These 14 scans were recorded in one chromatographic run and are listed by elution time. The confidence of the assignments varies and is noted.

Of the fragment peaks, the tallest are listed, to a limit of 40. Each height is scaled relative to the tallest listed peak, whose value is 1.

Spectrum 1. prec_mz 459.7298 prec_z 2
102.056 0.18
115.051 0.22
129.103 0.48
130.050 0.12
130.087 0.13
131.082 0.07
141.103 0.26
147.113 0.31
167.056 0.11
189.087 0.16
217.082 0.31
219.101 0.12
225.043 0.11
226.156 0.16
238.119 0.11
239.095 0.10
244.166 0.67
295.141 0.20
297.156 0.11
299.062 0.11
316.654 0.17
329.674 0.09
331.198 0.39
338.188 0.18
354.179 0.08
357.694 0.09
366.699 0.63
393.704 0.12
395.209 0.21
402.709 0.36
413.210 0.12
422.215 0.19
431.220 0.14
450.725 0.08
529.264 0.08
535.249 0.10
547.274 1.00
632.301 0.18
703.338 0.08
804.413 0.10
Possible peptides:
1. (ac)-SK(gg)SESPK [99%]
Precursor mass error: -0.4 ppm; Share of listed intensity explained: 52%
Fragment matches: a1 at 102.056, y1-H2O at 129.103, b1 at 130.050, y1-NH3 at 130.087, y1 at 147.113, int. SE-CO at 189.087, int. SE at 217.082, y2-H2O at 226.156, y2 at 244.166, y3 at 331.198, b2-H2O at 354.179, y6++ at 395.209, prec-H2O++ at 450.725, y5-H2O at 529.264, y5 at 547.274

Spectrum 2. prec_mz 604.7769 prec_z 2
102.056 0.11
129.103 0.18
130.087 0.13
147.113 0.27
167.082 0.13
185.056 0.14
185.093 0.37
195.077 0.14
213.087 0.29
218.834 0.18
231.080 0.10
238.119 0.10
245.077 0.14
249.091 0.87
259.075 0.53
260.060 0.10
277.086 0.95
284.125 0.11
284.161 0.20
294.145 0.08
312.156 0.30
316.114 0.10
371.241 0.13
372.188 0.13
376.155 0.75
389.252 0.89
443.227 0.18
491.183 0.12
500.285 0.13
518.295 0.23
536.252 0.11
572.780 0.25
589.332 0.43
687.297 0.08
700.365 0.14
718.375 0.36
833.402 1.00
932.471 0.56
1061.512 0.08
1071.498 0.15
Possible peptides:
1. M(ox)EVDEAEK(gg)K [99%]
Precursor mass error: +0.1 ppm; Share of listed intensity explained: 82%
Fragment matches: imm E at 102.056, y1-H2O at 129.103, y1-NH3 at 130.087, y1 at 147.113, b2-CH4SO at 213.087, int. DE at 245.077, a2 at 249.091, b2-H2O at 259.075, b2 at 277.086, b3-CH4SO at 312.156, int. DEA at 316.114, y2-H2O at 371.241, int. EK(gg) at 372.188, b3 at 376.155, y2 at 389.252, int. AEK(gg) at 443.227, b4 at 491.183, y3-H2O at 500.285, y3 at 518.295, prec-CH4SO++ at 572.780, y4 at 589.332, y5-H2O at 700.365, y5 at 718.375, y6 at 833.402, y7 at 932.471, y8 at 1061.512

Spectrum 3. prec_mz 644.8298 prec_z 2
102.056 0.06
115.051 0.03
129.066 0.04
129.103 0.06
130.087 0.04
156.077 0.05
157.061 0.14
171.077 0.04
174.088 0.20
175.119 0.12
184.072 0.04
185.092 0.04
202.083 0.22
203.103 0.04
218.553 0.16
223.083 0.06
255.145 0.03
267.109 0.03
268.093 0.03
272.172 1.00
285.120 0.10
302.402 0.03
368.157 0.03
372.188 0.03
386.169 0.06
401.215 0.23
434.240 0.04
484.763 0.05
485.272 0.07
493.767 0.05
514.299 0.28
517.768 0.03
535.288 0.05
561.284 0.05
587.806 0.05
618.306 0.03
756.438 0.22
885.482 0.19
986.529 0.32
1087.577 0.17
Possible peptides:
1. NSTTEK(gg)IEPR [99%]
Precursor mass error: +2.4 ppm; Share of listed intensity explained: 81%
Fragment matches: imm E at 102.056, a2 at 174.088, y1 at 175.119, b2-H2O at 184.072, int. TT-H2O at 185.092, b2 at 202.083, int. TT at 203.103, y2-NH3 at 255.145, y2 at 272.172, b3-H2O at 285.120, int. EK(gg) at 372.188, b4-H2O at 386.169, y3 at 401.215, y6-H2O++ at 434.240, y7-H2O++ at 484.763, int. EK(gg)I at 485.272, y7++ at 493.767, y4 at 514.299, y8-H2O++ at 535.288, y9++ at 587.806, y5 at 756.438, y6 at 885.482, y7 at 986.529, y8 at 1087.577

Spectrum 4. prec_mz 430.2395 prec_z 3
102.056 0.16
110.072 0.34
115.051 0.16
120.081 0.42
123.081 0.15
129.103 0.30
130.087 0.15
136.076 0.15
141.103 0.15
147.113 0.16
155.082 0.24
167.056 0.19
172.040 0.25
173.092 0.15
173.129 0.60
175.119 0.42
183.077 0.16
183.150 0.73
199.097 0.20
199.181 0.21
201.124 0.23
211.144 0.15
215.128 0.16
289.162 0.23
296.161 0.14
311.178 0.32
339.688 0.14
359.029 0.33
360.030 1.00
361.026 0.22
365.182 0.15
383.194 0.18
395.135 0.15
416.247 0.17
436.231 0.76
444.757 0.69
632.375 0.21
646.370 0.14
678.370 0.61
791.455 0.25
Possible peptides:
1. EALSPIK(gg)FNR [99%]
Precursor mass error: +2.4 ppm; Share of listed intensity explained: 37%
Fragment matches: a1 at 102.056, imm F at 120.081, a2 at 173.092, y1 at 175.119, b2-H2O at 183.077, y2 at 289.162, b3-H2O at 296.161, y4++ at 339.688, b4-H2O at 383.194, y3 at 436.231, y6++ at 444.757, y4 at 678.370, y5 at 791.455

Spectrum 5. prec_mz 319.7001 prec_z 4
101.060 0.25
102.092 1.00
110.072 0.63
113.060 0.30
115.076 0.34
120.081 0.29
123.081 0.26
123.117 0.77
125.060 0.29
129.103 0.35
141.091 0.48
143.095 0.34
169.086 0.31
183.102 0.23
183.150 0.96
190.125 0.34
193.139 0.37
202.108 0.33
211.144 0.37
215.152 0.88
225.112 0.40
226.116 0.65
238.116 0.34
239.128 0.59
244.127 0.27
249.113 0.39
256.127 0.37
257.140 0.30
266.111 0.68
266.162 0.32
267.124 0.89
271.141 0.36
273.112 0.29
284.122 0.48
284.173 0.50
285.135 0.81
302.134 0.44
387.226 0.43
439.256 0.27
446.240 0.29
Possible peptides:
1. VK(gg)PIIDLVHK [60%]
Fragment matches: imm H at 110.072, y1-H2O at 129.103, y2-H2O at 266.162, y2 at 284.173

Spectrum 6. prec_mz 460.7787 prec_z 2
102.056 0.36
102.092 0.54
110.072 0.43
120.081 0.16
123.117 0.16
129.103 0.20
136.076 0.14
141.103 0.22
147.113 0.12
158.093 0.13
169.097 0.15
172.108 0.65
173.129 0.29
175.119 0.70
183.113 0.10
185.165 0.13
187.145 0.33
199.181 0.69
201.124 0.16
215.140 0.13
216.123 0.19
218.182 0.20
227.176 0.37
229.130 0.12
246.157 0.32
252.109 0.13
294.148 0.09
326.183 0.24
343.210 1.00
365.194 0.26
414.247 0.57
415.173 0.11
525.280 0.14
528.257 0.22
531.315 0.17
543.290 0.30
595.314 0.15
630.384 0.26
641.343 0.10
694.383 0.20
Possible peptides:
1. ILVSLTM(ox)K [90%]
Precursor mass error: +1.7 ppm; Share of listed intensity explained: 21%
Fragment matches: y1-H2O at 129.103, y1 at 147.113, a2 at 199.181, b2 at 227.176, y2 at 294.148, y5-CH4SO at 531.315, y5 at 595.314, y6-CH4SO at 630.384, y6 at 694.383

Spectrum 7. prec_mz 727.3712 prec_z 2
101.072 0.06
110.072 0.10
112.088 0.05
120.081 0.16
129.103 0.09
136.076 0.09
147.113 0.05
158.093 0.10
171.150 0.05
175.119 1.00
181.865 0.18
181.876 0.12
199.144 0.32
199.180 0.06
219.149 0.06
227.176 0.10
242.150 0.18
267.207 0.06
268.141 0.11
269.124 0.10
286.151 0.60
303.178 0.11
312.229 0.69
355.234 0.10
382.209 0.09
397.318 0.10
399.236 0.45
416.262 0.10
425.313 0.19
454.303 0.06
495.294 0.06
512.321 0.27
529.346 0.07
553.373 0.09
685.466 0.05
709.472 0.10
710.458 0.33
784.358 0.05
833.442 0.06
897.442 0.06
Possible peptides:
1. NTK(gg)VIDLDM(ox)FK [90%]
Precursor mass error: -0.3 ppm; Share of listed intensity explained: 7%
Fragment matches: imm F at 120.081, y1-H2O at 129.103, y1 at 147.113, y6 at 784.358, y7-CH4SO at 833.442, y7 at 897.442

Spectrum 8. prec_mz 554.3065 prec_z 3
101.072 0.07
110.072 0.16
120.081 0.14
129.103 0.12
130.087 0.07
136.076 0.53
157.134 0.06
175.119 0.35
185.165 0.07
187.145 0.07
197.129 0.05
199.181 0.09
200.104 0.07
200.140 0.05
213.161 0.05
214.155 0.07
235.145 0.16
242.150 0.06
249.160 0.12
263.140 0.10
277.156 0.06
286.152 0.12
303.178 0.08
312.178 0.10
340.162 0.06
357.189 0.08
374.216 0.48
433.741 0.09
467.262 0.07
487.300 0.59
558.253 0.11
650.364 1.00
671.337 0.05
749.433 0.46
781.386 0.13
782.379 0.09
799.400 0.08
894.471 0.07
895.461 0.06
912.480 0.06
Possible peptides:
1. QLK(gg)DEAIVYLAQR [99%]
Precursor mass error: +2.0 ppm; Share of listed intensity explained: 81%
Fragment matches: a1 at 101.072, imm Y at 136.076, y1 at 175.119, int. IV-CO at 185.165, int. AQ at 200.104, int. IV at 213.161, a2 at 214.155, int. VY-CO at 235.145, b2 at 242.150, int. YL-CO at 249.160, int. VY at 263.140, int. YL at 277.156, y2-NH3 at 286.152, y2 at 303.178, y3-NH3 at 357.189, y3 at 374.216, b3-NH3 at 467.262, y4 at 487.300, int. K(gg)DEA at 558.253, y5 at 650.364, y6 at 749.433, b6-H2O at 781.386, b6 at 799.400, b7-H2O at 894.471, b7-NH3 at 895.461, b7 at 912.480

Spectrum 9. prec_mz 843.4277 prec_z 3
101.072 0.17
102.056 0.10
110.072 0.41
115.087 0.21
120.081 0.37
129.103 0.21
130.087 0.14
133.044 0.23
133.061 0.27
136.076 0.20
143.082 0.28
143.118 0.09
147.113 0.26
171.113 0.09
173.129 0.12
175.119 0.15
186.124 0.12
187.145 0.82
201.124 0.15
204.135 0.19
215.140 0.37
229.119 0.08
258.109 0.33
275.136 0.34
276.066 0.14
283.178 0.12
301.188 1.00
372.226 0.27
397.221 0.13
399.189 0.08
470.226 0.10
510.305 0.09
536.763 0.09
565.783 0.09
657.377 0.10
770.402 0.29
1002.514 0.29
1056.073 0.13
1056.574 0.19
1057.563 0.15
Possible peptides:
1. AADC(cam)PGK(gg)LFIFHSSLPTAEAPGK [90%]
Precursor mass error: +3.3 ppm; Share of listed intensity explained: 66%
Fragment matches: imm E at 102.056, imm H at 110.072, a2 at 115.087, imm F at 120.081, y1-H2O at 129.103, y1-NH3 at 130.087, imm C(cam) at 133.044, b2 at 143.082, y1 at 147.113, int. SL-CO at 173.129, y2-H2O at 186.124, int. SL at 201.124, y2 at 204.135, b3 at 258.109, int. DC(cam) at 276.066, y3-H2O at 283.178, y3 at 301.188, y4 at 372.226, int. PGK(gg) at 397.221, int. PTAE at 399.189, int. PTAEA at 470.226, int. PGK(gg)L at 510.305, int. PGK(gg)LF at 657.377, y8 at 770.402, y19++ at 1056.073, y19++ iso1 at 1056.574, y11 at 1057.563

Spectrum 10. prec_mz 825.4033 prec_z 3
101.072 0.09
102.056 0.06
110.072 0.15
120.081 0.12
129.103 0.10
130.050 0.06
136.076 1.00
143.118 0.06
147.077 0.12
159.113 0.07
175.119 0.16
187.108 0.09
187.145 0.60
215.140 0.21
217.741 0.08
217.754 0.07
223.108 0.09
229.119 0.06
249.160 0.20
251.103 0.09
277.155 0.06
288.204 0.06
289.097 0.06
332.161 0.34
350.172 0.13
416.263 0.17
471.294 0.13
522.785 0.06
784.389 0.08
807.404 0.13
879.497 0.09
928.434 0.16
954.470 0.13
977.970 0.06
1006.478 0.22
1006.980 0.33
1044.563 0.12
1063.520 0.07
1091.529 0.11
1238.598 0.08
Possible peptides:
1. VSYIGVC(cam)QSK(gg)FHFFEDQLR [99%]
Precursor mass error: +1.3 ppm; Share of listed intensity explained: 70%
Fragment matches: imm Q at 101.072, imm E at 102.056, imm H at 110.072, imm F at 120.081, imm Y at 136.076, a2 at 159.113, y1 at 175.119, b2 at 187.108, int. SY-CO at 223.108, int. YI-CO at 249.160, int. SY at 251.103, int. YI at 277.155, y2 at 288.204, int. C(cam)Q at 289.097, b3-H2O at 332.161, b3 at 350.172, y3 at 416.263, y11++ at 784.389, y6 at 807.404, y13++ at 928.434, y7 at 954.470, y14++ at 977.970, y15++ at 1006.478, y15++ iso1 at 1006.980, y8 at 1091.529, y9 at 1238.598

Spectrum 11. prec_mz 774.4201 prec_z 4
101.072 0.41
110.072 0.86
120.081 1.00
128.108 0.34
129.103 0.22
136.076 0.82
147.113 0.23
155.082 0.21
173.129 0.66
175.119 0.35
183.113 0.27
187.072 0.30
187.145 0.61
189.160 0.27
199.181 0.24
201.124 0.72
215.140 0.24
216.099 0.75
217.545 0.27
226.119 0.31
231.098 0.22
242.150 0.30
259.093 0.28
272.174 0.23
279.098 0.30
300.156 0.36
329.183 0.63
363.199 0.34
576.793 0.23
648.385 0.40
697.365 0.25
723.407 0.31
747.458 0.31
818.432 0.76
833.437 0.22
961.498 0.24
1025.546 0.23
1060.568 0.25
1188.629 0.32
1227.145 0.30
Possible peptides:
1. VTSQLIPLC(cam)HHVALSHIQVQLELDSTR [90%]
Precursor mass error: +3.9 ppm; Share of listed intensity explained: 41%
Fragment matches: imm Q at 101.072, imm H at 110.072, a2 at 173.129, y1 at 175.119, b2-H2O at 183.113, b2 at 201.124, int. SQL at 329.183, y3 at 363.199, y21+++ at 818.432, y7 at 833.437, y8 at 961.498, y9 at 1060.568, y10 at 1188.629, y21++ at 1227.145

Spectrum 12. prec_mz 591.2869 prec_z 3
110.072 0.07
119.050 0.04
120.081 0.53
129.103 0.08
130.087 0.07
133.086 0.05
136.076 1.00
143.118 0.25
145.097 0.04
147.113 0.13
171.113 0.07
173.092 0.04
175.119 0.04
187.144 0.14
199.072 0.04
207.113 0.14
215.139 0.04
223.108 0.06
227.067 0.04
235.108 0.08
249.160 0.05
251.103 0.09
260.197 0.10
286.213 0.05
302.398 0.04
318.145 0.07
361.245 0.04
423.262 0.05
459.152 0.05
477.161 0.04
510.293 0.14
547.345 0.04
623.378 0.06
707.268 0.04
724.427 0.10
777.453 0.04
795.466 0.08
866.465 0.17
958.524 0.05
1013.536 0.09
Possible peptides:
1. EDYSFTAYATISYLK [99%]
Precursor mass error: +2.1 ppm; Share of listed intensity explained: 72%
Fragment matches: imm F at 120.081, y1-H2O at 129.103, y1-NH3 at 130.087, imm Y at 136.076, int. TA-CO at 145.097, y1 at 147.113, int. TA at 173.092, int. TI-CO at 187.144, int. SF-CO at 207.113, int. TI at 215.139, int. YS-CO at 223.108, b2-H2O at 227.067, int. SF at 235.108, int. YS at 251.103, y2 at 260.197, y3 at 423.262, b4-H2O at 477.161, y4 at 510.293, y5 at 623.378, y6 at 724.427, y7-H2O at 777.453, y7 at 795.466, y8 at 958.524

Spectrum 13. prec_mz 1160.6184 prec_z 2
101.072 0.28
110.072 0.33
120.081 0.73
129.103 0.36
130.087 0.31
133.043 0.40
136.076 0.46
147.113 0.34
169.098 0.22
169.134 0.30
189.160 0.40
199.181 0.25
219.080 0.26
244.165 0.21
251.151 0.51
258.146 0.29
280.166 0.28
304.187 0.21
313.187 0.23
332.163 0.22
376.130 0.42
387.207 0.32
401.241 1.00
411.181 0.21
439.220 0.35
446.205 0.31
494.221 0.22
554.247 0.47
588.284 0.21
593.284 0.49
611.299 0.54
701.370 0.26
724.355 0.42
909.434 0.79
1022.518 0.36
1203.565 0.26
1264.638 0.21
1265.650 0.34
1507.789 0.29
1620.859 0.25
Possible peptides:
1. LLC(cam)SQVLK(gg)ELLGQGIDYEK [99%]
Precursor mass error: +3.4 ppm; Share of listed intensity explained: 44%
Fragment matches: imm Q at 101.072, y1-H2O at 129.103, y1-NH3 at 130.087, imm C(cam) at 133.043, imm Y at 136.076, y1 at 147.113, a2 at 199.181, y2-H2O at 258.146, int. C(cam)SQ at 376.130, b3 at 387.207, y3 at 439.220, y4 at 554.247, b6 at 701.370, y6 at 724.355, y8 at 909.434, y9 at 1022.518, y11 at 1264.638

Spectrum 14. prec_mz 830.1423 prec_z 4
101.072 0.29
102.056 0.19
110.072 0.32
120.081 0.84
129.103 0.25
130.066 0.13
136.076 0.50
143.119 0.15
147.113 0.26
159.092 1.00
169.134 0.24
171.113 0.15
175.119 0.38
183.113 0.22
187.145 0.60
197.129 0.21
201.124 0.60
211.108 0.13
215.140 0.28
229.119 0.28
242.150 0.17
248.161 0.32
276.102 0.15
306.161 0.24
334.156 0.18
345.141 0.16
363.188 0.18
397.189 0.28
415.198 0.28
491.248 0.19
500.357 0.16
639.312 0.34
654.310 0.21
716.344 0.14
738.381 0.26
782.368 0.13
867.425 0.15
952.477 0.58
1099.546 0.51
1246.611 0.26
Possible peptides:
1. LGPVDM(ox)LVNC(cam)AGM(ox)AVSGK(gg)FEDLEVSTFER [60%]
Fragment matches: imm E at 102.056, imm F at 120.081, a2 at 143.119, b2 at 171.113, y1 at 175.119, y5 at 639.312, y6 at 738.381, y7 at 867.425

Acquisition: Origin (species): Homo sapiens. Sample conditions: strain: U2OS; material: cells; treatment: MG132 (proteasome inhibitor); dose: 10 µM; time: 4 h; medium: DMEM with 10% fetal bovine serum; extract: diGly (K-ε-GG) antibody enrichment; fraction: pool P2. Proteins were cut into peptides with trypsin. The instrument was Q Exactive, and the fragmentation method was HCD.